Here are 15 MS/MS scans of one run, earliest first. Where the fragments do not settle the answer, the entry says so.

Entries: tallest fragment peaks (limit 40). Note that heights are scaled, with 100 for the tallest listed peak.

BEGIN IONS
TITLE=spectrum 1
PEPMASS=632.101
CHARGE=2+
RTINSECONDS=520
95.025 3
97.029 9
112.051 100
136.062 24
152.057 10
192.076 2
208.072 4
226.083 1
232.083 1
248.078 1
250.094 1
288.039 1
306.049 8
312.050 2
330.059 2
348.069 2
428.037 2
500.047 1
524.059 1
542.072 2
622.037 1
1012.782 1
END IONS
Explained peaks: nothing assigned
Plausible peptides: no peptide assigned

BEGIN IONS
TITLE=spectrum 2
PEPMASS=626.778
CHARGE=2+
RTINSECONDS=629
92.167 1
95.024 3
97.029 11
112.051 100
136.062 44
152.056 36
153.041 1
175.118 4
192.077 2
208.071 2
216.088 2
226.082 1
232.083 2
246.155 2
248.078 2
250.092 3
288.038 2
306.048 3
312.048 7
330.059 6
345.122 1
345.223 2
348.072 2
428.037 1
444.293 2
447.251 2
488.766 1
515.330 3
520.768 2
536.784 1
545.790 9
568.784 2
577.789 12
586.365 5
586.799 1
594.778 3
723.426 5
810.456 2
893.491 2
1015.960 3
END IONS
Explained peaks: 175.12 = y1, 246.16 = y2, 345.22 = y3, 444.29 = y4, 515.33 = y5, 586.37 = y6, 723.43 = y7, 810.46 = y8, 893.49 = y9-98, 447.25 = y9-98^2, 520.77 = y10-98^2, 345.12 = b4-98, 577.79 = prec-98^2, 594.78 = prec-64^2
Plausible peptides:
#1 GGM(ox)T(ph)SHAAVVAR [good, 85%]
Backbone bonds with an ion: 8 of 11 | Source protein: Pyruvate, phosphate dikinase (CCNA_01538, A0A0H3C7L8)

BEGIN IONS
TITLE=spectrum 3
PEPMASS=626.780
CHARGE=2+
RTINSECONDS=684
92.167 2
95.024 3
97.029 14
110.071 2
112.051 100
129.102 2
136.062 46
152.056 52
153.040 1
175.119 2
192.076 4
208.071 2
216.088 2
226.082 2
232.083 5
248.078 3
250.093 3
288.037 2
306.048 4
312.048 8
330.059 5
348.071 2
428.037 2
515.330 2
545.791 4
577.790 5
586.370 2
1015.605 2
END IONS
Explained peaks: 175.12 = y1, 515.33 = y5, 586.37 = y6, 577.79 = prec-98^2, 110.07 = Imm-H
Plausible peptides:
#1 GGM(ox)TS(ph)HAAVVAR [tentative, 40%]
#2 GGM(ox)T(ph)SHAAVVAR [speculative, 30%]

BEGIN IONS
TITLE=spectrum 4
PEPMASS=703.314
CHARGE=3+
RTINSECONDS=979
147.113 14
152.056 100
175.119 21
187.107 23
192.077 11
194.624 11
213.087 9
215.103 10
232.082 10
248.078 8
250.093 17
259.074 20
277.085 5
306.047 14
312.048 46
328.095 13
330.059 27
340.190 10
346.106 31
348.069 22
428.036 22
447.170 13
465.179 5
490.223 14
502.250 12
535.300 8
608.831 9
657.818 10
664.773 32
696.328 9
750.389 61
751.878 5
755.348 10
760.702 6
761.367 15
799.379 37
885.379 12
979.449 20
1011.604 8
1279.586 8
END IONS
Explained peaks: 147.11 = y1, 535.30 = y5, 657.82 = y13^2, 799.38 = y16^2, 277.09 = b2, 608.83 = y13-98^2, 750.39 = y16-98^2, 213.09 = b2-64, 259.07 = b2-18, 346.11 = b3-18
Plausible peptides:
#1 EM(ox)SFPADGVS(ph)GATRAPGPHK [tentative, 45%]
#2 EM(ox)SFPADGVSGAT(ph)RAPGPHK [tentative, 45%]
Source protein: Periplasmic protein (CCNA_03156, A0A0H3CCI1)

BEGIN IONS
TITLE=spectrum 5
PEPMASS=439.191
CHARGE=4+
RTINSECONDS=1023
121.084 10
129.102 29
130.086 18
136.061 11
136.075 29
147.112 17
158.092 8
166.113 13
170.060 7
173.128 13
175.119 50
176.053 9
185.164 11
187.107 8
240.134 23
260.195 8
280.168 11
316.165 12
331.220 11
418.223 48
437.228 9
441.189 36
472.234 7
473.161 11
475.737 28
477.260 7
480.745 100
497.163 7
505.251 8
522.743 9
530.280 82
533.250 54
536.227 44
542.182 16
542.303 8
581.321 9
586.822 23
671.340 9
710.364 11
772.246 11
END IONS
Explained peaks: nothing assigned
Plausible peptides: not identified

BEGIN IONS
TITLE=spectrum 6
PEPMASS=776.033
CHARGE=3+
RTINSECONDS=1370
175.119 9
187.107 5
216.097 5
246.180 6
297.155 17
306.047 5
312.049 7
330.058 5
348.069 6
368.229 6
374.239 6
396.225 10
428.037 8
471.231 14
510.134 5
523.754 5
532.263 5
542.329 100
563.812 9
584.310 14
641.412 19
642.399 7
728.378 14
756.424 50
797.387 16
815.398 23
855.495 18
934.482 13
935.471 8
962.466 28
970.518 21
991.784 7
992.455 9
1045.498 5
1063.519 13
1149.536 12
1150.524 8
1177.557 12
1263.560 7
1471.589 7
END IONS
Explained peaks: nothing assigned
Plausible peptides: unknown

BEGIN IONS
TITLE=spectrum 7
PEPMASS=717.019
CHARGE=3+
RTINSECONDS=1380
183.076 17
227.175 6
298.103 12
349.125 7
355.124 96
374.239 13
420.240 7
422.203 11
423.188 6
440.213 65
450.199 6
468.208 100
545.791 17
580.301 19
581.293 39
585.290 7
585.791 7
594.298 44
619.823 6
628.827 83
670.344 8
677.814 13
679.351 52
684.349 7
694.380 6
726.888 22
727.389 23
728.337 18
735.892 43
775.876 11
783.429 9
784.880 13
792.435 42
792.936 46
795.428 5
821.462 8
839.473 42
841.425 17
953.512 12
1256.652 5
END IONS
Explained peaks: 374.24 = y4, 839.47 = y8, 420.24 = y8^2, 953.51 = y9, 545.79 = y10^2, 677.81 = y12^2, 728.34 = y13^2, 784.88 = y14^2, 841.43 = y15^2, 183.08 = b2, 298.10 = b3, 355.12 = b4, 468.21 = b5, 581.29 = b6, 694.38 = b7, 795.43 = b8, 821.46 = y8-18, 580.30 = y11-98^2, 1256.65 = y12-98, 628.83 = y12-98^2, 679.35 = y13-98^2, 735.89 = y14-98^2, 775.88 = y14-18^2, 792.44 = y15-98^2, 450.20 = b5-18, 440.21 = a5, 227.18 = int(LL), 792.94 = y15-98^2 13C
Plausible peptides:
#1 (pyro)-QADGLLLTPS(ph)HNPPRDGGIK [firm, 99%]
Backbone bonds with an ion: 11 of 19 | Source protein: Phosphoglucomutase (CCNA_00083, A0A0H3C2P3)

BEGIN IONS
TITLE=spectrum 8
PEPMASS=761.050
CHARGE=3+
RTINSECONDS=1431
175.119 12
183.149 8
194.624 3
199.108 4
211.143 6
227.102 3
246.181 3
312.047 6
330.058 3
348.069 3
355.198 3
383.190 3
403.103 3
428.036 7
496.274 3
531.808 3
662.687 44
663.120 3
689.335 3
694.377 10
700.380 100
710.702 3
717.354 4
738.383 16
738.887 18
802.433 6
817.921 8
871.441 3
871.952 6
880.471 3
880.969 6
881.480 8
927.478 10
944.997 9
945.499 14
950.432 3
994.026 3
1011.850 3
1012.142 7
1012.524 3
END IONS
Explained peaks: nothing assigned
Plausible peptides: none found

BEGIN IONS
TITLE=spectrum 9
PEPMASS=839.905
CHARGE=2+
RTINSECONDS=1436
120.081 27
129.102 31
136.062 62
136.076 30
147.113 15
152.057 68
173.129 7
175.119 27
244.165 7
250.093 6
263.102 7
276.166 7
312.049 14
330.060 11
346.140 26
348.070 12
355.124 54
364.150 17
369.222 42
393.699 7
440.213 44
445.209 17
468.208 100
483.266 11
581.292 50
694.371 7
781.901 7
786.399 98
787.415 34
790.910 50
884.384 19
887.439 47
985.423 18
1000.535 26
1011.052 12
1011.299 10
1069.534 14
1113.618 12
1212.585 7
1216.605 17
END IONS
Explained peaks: 175.12 = y1, 369.22 = y3, 483.27 = y4, 985.42 = y8, 355.12 = b4, 468.21 = b5, 581.29 = b6, 694.37 = b7, 786.40 = y7-98, 393.70 = y7-98^2, 887.44 = y8-98, 1000.54 = y9-98, 1113.62 = y10-98, 440.21 = a5, 790.91 = prec-98^2
Plausible peptides:
#1 (pyro)-QADGLLLTPS(ph)HNPPR [firm, 99%]
Backbone bonds with an ion: 7 of 14 | Source protein: Phosphoglucomutase (CCNA_00083, A0A0H3C2P3)

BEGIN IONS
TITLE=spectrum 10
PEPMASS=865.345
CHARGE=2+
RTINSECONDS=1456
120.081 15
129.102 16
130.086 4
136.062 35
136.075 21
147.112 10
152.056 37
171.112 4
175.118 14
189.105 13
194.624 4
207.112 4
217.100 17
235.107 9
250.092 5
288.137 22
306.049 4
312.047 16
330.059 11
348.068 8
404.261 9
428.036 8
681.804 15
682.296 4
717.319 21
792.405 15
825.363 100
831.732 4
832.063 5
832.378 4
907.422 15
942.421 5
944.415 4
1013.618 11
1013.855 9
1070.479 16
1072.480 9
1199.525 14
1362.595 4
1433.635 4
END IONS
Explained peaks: 147.11 = y1, 404.26 = y3, 792.41 = y6, 907.42 = y7, 1070.48 = y8, 1199.53 = y9, 217.10 = b2, 288.14 = b3, 129.10 = y1-18, 130.09 = y1-17, 189.11 = a2, 136.08 = Imm-Y
Plausible peptides:
#1 CIAY(ph)EYDSWDRTK [good, 90%]
Backbone bonds with an ion: 8 of 12 | Source protein: chorismate mutase (CCNA_01173, A0A0H3C6N4)

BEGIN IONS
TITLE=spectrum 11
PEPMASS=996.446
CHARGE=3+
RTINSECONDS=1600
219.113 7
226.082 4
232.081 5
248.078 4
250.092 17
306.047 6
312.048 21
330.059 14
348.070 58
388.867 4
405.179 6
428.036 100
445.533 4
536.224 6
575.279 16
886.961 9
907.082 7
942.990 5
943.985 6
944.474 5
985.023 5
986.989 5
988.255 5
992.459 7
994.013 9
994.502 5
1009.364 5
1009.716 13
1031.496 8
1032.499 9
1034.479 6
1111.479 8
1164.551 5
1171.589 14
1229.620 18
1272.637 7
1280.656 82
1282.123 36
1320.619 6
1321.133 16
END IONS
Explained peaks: nothing assigned
Plausible peptides: not identified

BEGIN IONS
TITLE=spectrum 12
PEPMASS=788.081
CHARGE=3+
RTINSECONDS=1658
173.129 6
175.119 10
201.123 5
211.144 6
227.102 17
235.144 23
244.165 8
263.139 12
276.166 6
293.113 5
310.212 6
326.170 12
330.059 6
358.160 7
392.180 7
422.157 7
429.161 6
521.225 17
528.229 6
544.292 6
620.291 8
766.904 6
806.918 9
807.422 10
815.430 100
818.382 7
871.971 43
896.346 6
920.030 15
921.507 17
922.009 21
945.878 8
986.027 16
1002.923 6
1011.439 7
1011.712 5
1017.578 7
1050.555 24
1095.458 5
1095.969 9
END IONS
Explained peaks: 175.12 = y1, 766.90 = y13^2, 815.43 = y14^2, 871.97 = y15^2, 921.51 = y16^2, 986.03 = y17^2, 1050.56 = y18^2, 263.14 = b2, 392.18 = b3, 521.23 = b4, 620.29 = b5, 806.92 = y14-17^2, 235.14 = a2, 211.14 = int(LP), 293.11 = int(YE), 310.21 = int(VLP), 358.16 = int(EEV), 422.16 = int(YEE), 807.42 = y14-17^2 13C, 922.01 = y16^2 13C
Plausible peptides:
#1 VYEEVLPPFEIGRVQTQMAR [good, 90%]
Backbone bonds with an ion: 7 of 19 | Source protein: Transcription termination/antitermination protein NusA (nusA, A0A0H3C3M7)

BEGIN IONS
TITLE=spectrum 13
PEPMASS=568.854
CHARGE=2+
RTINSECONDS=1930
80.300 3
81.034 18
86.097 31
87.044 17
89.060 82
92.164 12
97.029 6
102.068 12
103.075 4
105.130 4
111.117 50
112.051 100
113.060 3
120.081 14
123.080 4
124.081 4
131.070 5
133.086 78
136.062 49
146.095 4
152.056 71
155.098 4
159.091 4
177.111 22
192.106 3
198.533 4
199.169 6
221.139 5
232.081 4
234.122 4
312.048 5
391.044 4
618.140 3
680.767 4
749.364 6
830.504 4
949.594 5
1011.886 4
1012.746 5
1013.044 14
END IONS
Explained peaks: nothing assigned
Plausible peptides: unknown

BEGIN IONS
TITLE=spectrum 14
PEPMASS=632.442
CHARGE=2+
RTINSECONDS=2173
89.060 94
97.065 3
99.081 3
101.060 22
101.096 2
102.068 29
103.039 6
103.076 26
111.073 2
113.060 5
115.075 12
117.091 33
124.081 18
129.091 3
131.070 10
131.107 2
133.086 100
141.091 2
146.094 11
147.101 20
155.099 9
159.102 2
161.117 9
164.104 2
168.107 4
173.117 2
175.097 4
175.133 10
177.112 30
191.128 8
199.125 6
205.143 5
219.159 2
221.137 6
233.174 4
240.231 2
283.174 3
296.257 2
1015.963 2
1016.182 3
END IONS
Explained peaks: nothing assigned
Plausible peptides: unknown

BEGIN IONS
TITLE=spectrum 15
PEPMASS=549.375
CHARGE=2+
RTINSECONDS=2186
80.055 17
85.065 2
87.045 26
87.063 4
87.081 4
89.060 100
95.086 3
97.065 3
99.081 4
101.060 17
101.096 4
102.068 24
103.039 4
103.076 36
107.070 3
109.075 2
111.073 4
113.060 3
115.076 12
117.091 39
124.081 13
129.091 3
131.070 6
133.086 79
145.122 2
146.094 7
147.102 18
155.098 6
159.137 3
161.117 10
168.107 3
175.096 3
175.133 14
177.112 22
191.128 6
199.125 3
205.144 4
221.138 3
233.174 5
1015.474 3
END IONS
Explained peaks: nothing assigned
Plausible peptides: no confident match

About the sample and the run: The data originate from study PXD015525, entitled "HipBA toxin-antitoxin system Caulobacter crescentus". Source species: Caulobacter vibrioides NA1000. The study examines three hipBA toxin-antitoxin modules in Caulobacter crescentus and their role in antibiotic persistence and phosphorylation of aminoacyl-tRNA synthetases. These runs are an initial phosphoproteome of unstressed wild-type NA1000 in exponential growth, analysed as strong cation exchange fractions enriched for phosphopeptides. Cells lysed by pressure disruption, TCA/acetone protein precipitation, Lys-C/trypsin digestion, SCX fractionation, Fe-IMAC phosphopeptide enrichment; nano-LC C18 reversed phase, Q Exactive data-dependent MS/MS, positive mode. Experimental condition: strain: NA1000; material: cells; genotype: wild type; time: exponential phase; medium: PYE; extract: SCX fraction, IMAC phosphopeptide enrichment. enzyme=trypsin. The measurements used Q Exactive as the mass spectrometer and HCD for fragmentation.